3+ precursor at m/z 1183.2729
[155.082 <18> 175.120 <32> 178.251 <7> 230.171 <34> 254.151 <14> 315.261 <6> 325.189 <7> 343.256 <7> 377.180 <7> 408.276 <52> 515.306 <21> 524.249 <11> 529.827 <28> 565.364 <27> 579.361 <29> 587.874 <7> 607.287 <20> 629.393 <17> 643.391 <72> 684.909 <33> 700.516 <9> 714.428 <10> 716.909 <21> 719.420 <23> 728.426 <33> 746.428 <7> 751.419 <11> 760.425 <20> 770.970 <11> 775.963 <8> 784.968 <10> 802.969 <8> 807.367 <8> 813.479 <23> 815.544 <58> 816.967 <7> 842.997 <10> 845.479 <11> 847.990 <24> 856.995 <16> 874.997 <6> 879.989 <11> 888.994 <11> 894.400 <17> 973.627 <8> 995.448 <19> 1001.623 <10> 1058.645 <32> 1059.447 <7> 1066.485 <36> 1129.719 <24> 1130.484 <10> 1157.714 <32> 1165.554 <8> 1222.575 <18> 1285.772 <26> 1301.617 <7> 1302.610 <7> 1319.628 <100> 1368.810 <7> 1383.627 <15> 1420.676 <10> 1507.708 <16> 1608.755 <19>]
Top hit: (+229.16)-LK(+229.16)DWGVQM(+15.99)SLGSVTSTPGVATSAEM(+15.99)FSDR
Assignment confidence: near certain, 99%
Competing matches: -
Modified residues: a TMT 6/10/11-plex tag on the N-terminus, a TMT 6/10/11-plex tag on K2, oxidation on M8 and oxidation on M25
Chemical formula: C147[13C]8H249N37[15N]2O51S2
Calculated monoisotopic mass: 3546.7740 Da
Mass error: +6.4 ppm
Matched intensity: 74%
Protein match: Extracellular ligand-binding receptor (Dhaf_4926, B8G0I4)
Location: 106-134
Taxon: Desulfitobacterium hafniense
Order taken from the database: V13-T16, P17-V19, T21-M25, S27-D28
Assigned peaks:
ion	m/z
int(PG)	155.082
y1	175.120
tag ion	230.171
int(PGV)	254.151
a1	315.261
int(PGVA)	325.189
b1	343.256
y3	377.180
b3++	408.276
y4	524.249
b5++	529.827
b6++	579.361
y5-CH4SO	607.287
b7++	643.391
b2	700.516
b8++	716.909
b9-H2O++	751.419
b9++	760.425
y7-CH4SO	807.367
b3	815.544
b10++	816.967
b11++	845.479
b12-H2O++	879.989
b12++	888.994
y8-CH4SO	894.400
a4	973.627
y9-CH4SO	995.448
b4	1001.623
b5	1058.645
y9	1059.447
y10-CH4SO	1066.485
a6	1129.719
y10	1130.484
b6	1157.714
y11-CH4SO	1165.554
y12-CH4SO	1222.575
b7	1285.772
y13-CH4SO	1319.628
b8-CH4SO	1368.810
y13	1383.627
y14-CH4SO	1420.676
y15-CH4SO	1507.708
y16-CH4SO	1608.755

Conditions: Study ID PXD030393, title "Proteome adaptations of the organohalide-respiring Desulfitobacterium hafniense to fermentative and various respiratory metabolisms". The material is from Desulfitobacterium hafniense DCB-2. Recorded for this sample: strain: DCB-2; material: cells; extract: OFF-Gel peptide fraction; fraction: 02. Protein cleavage by trypsin. The fragmentation method was HCD, and the measurements were made on Orbitrap Fusion Lumos.